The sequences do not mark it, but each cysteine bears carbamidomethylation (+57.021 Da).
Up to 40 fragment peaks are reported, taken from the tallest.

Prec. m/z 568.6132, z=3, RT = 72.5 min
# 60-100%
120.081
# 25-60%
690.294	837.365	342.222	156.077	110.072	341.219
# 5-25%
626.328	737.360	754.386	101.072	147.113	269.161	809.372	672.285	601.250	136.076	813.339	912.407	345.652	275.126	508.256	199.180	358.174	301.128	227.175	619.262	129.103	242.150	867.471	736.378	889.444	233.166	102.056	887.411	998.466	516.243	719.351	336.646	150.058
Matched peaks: 156.077 y1, 269.161 y2, 626.328 y5, 754.386 y6, 867.471 y7, 275.126 b2, 619.262 b6, 690.294 b7, 345.652 b7++, 837.365 b8, 508.256 y4-NH3, 736.378 y6-H2O, 737.360 y6-NH3, 601.250 b6-H2O, 301.128 b6-H2O++, 672.285 b7-H2O, 336.646 b7-H2O++, 809.372 a8, 242.150 IQ internal, 358.174 QTQ internal, 101.072 imm(Q), 110.072 imm(H), 120.081 imm(F)
Matches:
- HHDAGTAFIQTQQLH | 0.99
Calculated monoisotopic mass: 1702.8176 Da | Precursor mass error: +0.1 ppm | Intensity explained: 70% | Backbone bonds with an ion: 8 of 14 | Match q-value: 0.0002 | Precursor neutral mass: 1702.818 Da | Peptide ends: one end was not made by the enzyme | Order not shown by the fragments: D3-T6, T11-Q13

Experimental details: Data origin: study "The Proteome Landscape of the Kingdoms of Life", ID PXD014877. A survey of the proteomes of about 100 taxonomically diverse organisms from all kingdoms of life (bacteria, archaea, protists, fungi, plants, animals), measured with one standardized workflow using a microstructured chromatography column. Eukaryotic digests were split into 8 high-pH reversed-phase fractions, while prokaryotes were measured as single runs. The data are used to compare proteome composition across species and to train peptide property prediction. Recorded for this sample: organism: Gallus gallus; fraction: high-pH fraction 7. The digestion used trypsin. Recorded with HCD fragmentation (instrument: Q Exactive).